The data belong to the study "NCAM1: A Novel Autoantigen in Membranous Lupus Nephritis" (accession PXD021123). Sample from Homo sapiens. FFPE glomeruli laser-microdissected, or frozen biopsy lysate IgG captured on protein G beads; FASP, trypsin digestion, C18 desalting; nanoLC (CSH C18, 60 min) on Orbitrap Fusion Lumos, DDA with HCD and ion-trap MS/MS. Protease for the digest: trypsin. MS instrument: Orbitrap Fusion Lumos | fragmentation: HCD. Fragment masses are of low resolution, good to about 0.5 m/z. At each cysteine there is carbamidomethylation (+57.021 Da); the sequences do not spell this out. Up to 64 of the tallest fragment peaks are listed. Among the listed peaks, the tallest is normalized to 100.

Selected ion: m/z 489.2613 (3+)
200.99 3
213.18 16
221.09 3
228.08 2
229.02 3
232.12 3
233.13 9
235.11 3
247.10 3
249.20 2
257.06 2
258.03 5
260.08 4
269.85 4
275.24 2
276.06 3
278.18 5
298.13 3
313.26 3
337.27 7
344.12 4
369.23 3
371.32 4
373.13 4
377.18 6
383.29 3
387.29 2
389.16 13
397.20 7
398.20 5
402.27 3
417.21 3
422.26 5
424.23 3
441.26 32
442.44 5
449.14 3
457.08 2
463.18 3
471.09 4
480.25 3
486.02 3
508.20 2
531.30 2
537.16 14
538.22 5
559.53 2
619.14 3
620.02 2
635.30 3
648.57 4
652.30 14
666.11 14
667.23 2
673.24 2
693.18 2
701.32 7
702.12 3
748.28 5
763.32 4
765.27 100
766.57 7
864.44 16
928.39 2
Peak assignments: y3 422.26, y4 537.16, y5 652.30, y6 765.27, y7 928.39, b4 441.26, b6 701.32, y2-18 257.06, y2-17 258.03, b4-17 424.23, b4 13C 442.44, b6 13C 702.12
Candidates, best first:
1. AK(+14.02)VQPYLDDFQK, good, 85%
Mass error: +0.5 ppm
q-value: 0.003
From protein: Apolipoprotein A-I (APOA1, P02647)
Position in protein: 119-130
Organism: Homo sapiens
Precursor neutral mass: 1464.762 Da
Order not shown by the fragments: A1-Q4, F10-K12